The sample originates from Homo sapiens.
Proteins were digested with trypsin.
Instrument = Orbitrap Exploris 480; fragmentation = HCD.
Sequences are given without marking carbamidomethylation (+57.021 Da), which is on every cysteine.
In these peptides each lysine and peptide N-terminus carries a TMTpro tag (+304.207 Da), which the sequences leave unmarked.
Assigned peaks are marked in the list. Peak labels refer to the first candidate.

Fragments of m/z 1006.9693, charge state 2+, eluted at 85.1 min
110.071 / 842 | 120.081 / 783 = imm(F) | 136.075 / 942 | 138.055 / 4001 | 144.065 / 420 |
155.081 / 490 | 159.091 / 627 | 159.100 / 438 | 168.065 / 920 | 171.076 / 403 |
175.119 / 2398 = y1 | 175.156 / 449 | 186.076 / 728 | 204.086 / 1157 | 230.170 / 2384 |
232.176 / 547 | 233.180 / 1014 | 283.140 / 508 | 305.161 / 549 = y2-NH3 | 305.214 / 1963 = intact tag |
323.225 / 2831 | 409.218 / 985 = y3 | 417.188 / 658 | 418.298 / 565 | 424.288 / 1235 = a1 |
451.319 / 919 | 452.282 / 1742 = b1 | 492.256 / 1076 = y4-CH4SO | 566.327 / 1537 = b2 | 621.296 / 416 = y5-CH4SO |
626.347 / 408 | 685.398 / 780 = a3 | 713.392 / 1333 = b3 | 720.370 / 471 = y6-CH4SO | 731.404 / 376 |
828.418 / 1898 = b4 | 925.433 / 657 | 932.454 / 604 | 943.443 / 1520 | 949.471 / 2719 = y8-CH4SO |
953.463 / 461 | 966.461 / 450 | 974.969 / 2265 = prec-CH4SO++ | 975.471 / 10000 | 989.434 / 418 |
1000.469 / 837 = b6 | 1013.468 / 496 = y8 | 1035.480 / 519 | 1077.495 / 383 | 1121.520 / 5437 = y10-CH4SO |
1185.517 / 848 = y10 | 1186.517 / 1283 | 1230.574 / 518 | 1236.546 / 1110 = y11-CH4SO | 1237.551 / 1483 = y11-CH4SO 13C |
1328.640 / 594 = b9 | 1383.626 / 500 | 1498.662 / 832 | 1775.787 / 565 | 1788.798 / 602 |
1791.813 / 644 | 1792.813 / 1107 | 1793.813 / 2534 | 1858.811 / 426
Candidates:
#1 FNFN(+0.98)GDTQVEM(+15.99)SFR (prob. 0.98)
Modifications: deamidation on N4 and oxidation on M11; Calculated mass: 2011.9270 Da; Error: -1.5 ppm; Intensity explained: 42%; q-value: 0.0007; Protein: Sorbin and SH3 domain-containing protein 1 (SORBS1, Q9BX66); Residues: 876-889; Protein's organism: Homo sapiens; Precursor neutral mass: 2011.924 Da